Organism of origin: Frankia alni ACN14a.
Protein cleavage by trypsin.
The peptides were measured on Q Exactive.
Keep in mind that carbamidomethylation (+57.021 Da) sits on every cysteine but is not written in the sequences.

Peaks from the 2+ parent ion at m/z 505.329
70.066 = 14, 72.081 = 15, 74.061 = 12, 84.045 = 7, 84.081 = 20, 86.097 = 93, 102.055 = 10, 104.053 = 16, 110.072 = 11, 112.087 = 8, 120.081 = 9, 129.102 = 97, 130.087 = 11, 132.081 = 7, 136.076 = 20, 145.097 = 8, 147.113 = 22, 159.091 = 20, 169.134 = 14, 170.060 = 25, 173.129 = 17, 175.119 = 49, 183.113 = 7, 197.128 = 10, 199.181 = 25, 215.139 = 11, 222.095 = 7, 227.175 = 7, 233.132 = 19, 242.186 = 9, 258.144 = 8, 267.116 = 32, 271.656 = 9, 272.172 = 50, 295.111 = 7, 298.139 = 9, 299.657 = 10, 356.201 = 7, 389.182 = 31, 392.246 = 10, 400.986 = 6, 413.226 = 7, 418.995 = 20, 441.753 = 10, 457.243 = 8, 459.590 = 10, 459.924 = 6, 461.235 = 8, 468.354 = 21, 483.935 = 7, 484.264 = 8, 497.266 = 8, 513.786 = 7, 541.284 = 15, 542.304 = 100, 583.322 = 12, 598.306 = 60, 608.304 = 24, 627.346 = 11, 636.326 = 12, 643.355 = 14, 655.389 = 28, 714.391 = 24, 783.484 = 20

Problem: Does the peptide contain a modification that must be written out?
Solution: None to report.

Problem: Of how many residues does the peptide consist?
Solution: Length: 9 residues.

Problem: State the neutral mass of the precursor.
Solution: 1008.643 Da. Working: subtract the proton mass 1.00728 from the m/z, then multiply by 2.

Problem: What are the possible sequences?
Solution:
* LLKLPAAQR (99%)

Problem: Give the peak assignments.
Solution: 175.12 y1, 542.30 y5, 271.66 y5²⁺, 655.39 y6, 783.48 y7, 392.25 y7²⁺, 227.18 b2, 468.35 b4, 356.20 y3-H2O, 199.18 a2, 70.07 P immonium, 84.05 Q-NH3 immonium, 84.08 K-NH3 immonium, 86.10 L/I immonium, 112.09 R-NH3 immonium

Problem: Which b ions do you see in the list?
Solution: b2 and b4.

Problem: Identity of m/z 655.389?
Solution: Ion y6 is the peak at m/z 655.389: the last 6 residues (LPAAQR), charge 1+.